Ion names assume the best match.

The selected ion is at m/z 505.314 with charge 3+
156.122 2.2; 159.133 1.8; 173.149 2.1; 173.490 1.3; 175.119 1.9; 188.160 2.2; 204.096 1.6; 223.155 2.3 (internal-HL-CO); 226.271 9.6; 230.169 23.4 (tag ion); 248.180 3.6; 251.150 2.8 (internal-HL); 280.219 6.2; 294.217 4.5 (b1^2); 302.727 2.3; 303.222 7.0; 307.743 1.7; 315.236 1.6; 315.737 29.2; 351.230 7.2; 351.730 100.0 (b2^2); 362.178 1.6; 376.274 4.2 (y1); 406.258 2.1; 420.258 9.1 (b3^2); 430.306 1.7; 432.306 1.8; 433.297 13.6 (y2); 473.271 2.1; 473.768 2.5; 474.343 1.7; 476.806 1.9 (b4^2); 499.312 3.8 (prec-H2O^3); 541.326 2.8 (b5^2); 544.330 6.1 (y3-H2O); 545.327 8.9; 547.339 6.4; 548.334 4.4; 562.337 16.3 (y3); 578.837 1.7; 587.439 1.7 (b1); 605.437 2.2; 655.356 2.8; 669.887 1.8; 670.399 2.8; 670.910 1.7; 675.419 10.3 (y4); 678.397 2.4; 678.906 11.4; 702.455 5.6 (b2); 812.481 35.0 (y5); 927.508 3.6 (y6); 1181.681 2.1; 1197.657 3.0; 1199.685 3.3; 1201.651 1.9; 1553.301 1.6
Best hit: [TMT6plex]-K[TMT6plex]N[Deamidated]HLEGK[TMT6plex] (confidence 99%)
Modifications: a TMT 6/10/11-plex tag on the N-terminus, a TMT 6/10/11-plex tag on K1, deamidation on N2 and a TMT 6/10/11-plex tag on K7
Molecular formula: C59[13C]12H119N14[15N]3O18
Calculated mass: 1512.9233 Da
Share of listed intensity explained: 62%
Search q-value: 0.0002
Protein: Bifunctional phosphoribosylaminoimidazole carboxylase/phosphoribosylaminoimidazole succinocarboxamide synthetase (PAICS, P22234)
Residues: 47-53
Taxon: Homo sapiens
Order taken from the database: none

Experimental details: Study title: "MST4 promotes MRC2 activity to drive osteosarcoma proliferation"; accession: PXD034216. Organism of origin: Homo sapiens. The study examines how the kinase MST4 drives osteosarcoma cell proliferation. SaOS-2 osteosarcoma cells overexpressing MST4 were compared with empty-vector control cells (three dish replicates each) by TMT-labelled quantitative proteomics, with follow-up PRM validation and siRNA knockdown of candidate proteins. Recorded for this sample: strain: SaOS-2; material: osteosarcoma cells; tmt mix: MST4 overexpression and empty vector control, three replicates each. Enzyme used for proteolysis: trypsin. Spectra were recorded on Orbitrap Fusion using HCD fragmentation.